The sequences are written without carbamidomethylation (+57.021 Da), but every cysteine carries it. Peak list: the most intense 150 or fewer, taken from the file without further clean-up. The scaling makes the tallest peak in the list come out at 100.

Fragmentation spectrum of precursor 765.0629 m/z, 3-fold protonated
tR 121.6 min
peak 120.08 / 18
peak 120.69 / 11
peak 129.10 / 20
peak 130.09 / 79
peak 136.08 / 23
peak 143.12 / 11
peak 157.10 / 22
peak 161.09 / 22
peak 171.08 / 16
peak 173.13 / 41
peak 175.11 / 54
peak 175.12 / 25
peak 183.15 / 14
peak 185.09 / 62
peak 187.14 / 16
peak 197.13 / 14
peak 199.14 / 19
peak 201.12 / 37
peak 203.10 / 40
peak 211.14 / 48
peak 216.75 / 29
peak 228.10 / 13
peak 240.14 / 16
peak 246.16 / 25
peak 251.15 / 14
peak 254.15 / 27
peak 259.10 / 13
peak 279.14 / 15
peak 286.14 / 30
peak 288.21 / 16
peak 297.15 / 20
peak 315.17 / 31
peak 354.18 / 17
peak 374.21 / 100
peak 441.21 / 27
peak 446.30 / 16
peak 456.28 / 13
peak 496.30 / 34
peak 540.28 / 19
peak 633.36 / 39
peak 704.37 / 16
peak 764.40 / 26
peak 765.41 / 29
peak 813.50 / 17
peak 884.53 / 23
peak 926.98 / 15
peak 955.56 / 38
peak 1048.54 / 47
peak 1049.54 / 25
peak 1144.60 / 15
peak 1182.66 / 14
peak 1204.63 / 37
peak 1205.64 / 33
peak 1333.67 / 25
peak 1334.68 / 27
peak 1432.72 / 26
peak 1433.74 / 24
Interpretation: TTTSGGGSIVVEGVGNLMHHIAR 0.90
Modified residues: none; Bonds covered: 9 of 22; From protein: GTP pyrophosphokinase (relA, B4EUF3); Protein positions: 592-614; Organism: Proteus mirabilis; Measured neutral mass: 2292.167 Da
Annotated peaks:
mz,ion
175.11,a2
175.12,y1
185.09,b2-H2O
203.10,b2
240.14,y4-NH3 2+
246.16,y2
259.10,internal SGGG
286.14,b3-H2O
315.17,internal GGSI
496.30,y4
633.36,y5
1048.54,y9
1049.54,y9 M+1
1204.63,y11
1205.64,y11 M+1
1333.67,y12
1334.68,y12 M+1
1432.72,y13

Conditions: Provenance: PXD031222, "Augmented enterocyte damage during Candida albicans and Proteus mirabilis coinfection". Species in the dataset: Candida albicans and Proteus mirabilis HI4320. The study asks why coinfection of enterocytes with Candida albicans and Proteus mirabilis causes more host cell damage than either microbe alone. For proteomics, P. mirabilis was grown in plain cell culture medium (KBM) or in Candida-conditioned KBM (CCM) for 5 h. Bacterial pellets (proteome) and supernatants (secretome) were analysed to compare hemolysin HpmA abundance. Sample conditions: strain: HI4320; medium: KBM cell culture medium; treatment: none (unconditioned medium); time: 5 h. The sample was digested using trypsin. Instrument used: Q Exactive HF.